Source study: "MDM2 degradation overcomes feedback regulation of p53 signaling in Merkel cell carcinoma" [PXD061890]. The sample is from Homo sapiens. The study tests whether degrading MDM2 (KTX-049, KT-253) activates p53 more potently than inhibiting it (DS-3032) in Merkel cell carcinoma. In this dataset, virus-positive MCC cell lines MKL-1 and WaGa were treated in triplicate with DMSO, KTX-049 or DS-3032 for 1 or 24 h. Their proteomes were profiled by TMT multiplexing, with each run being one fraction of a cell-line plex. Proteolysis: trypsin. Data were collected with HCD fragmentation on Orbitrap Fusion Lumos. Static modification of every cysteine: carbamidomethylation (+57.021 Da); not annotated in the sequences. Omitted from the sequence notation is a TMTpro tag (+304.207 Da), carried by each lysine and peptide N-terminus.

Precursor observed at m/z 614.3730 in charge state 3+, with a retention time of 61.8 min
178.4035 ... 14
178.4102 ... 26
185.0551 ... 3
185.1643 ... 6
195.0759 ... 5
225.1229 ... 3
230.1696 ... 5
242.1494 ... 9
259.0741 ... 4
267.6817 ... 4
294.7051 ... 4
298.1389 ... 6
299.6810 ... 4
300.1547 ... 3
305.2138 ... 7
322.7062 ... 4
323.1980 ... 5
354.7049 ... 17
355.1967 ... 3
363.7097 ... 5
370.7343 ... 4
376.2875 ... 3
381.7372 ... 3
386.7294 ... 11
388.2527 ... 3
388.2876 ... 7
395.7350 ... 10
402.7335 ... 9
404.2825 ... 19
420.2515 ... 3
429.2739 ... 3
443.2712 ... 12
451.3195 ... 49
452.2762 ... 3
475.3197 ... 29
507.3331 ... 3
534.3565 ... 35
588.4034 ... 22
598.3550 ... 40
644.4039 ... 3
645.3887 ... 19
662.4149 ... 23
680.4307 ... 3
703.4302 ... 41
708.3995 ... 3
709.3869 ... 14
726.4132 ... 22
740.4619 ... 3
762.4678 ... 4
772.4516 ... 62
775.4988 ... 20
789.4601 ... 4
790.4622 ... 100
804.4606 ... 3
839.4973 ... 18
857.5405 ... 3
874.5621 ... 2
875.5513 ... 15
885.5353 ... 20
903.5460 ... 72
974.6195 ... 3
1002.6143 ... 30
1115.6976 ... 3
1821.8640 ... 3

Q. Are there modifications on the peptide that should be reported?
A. Yes. Mods: oxidation on M10.

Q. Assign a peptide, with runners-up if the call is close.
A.
1. VALDSLVLQM[+15.9949]K [99%]

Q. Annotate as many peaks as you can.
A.
- 242.1494: internal-LQ
- 267.6817: y2-CH4SO(2+)
- 299.6810: y2(2+)
- 300.1547: internal-ALD
- 305.2138: intact tag
- 355.1967: y3-NH3(2+)
- 363.7097: y3(2+)
- 376.2875: a1
- 388.2527: y4-CH4SO(2+)
- 404.2825: b1
- 420.2515: y4(2+)
- 451.3195: y1
- 475.3197: b2
- 534.3565: y2-CH4SO
- 588.4034: b3
- 598.3550: y2
- 662.4149: y3-CH4SO
- 703.4302: b4
- 708.3995: y3-H2O
- 709.3869: y3-NH3
- 726.4132: y3
- 762.4678: a5
- 772.4516: b5-H2O
- 775.4988: y4-CH4SO
- 790.4622: b5
- 839.4973: y4
- 874.5621: y5-CH4SO
- 875.5513: a6
- 885.5353: b6-H2O
- 903.5460: b6
- 974.6195: a7
- 1002.6143: b7
- 1115.6976: b8

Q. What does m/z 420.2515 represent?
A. Identity of m/z 420.2515: y4(2+) - the last 4 residues (LQMK), charge 2+.

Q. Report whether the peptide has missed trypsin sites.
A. None.

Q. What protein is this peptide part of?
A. Probable ATP-dependent RNA helicase DHX34 (DHX34, Q14147), residues 523 to 533.